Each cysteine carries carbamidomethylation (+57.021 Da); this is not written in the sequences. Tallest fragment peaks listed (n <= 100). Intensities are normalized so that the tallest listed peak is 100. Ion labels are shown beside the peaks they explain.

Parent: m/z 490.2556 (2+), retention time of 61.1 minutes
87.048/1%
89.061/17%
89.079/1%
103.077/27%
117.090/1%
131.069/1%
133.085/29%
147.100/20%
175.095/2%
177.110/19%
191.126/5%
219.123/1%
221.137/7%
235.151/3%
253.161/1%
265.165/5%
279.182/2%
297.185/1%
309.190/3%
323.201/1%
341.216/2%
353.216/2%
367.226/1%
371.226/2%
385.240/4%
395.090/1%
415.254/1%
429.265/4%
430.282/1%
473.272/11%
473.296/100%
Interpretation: PHDFAHKK
Assignment confidence: toss-up
Precursor neutral mass: 978.497 Da

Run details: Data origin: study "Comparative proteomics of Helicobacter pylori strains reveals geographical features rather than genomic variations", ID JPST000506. Experimental condition: organism: Helicobacter pylori. The protease used was trypsin.